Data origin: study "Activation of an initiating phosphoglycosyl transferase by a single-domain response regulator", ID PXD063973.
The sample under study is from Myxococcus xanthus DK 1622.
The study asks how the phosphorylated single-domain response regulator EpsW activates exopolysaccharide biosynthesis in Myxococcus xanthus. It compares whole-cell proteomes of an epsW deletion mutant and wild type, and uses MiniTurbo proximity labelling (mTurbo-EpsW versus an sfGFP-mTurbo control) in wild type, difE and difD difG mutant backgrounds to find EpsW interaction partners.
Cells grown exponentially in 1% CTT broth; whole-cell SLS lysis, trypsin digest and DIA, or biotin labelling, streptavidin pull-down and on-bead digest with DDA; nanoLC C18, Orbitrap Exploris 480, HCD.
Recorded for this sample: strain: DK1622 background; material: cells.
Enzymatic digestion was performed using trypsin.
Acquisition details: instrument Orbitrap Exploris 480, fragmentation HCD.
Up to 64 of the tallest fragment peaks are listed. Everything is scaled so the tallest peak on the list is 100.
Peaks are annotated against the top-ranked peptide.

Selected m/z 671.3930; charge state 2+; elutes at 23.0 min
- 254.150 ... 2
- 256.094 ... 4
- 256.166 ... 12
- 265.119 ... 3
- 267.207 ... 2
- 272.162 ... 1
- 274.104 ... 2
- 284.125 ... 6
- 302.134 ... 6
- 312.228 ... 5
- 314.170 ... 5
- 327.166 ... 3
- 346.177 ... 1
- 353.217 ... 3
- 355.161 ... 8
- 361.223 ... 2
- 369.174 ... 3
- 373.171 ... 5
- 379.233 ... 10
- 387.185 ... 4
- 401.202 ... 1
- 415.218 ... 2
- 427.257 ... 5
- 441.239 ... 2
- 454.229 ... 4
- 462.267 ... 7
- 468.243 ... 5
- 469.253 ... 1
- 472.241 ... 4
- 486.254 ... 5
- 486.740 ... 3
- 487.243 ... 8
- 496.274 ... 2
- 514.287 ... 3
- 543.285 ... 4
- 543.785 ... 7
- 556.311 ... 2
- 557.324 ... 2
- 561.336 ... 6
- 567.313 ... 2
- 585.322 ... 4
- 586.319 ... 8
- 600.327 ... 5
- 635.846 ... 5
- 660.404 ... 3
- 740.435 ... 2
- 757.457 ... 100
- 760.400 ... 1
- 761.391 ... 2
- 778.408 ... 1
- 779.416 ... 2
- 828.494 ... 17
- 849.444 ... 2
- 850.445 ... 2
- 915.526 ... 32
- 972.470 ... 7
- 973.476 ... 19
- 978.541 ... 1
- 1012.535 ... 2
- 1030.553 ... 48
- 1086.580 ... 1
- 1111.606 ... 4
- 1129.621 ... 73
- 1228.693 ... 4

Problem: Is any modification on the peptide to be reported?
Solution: No, none to report.

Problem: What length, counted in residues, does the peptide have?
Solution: Number of residues: 13.

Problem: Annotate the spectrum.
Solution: int(DSA-H2O) 256.094, int(DSA) 274.104, int(VDS-H2O) 284.125, int(VDS) 302.134, b3 312.228, int(VVD) 314.170, y3 361.223, int(VDSA) 373.171, y7²⁺ 379.233, int(VVDS) 401.202, b4 427.257, y4 462.267, b5-H2O 496.274, b5 514.287, y11-H2O²⁺ 556.311, y5 561.336, b6-H2O 567.313, b6 585.322, y6 660.404, y7-NH3 740.435, y7 757.457, y8 828.494, y9 915.526, y10-H2O 1012.535, y10 1030.553, y11-H2O 1111.606, y11 1129.621, y12 1228.693

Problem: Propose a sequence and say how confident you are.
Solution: IVVDSAPVVTSVR
How sure: 99%

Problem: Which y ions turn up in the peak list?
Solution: y3, y4, y5, y6, y7, y8, y9, y10, y11 and y12.

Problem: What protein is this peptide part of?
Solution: arsenite-transporting ATPase (MXAN_4041, Q1D553), residues 484 to 496.

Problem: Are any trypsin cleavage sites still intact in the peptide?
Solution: There are none.

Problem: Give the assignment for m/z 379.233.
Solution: The annotation at m/z 379.233 is y7²⁺, which stands for the last 7 residues (PVVTSVR), charge 2+.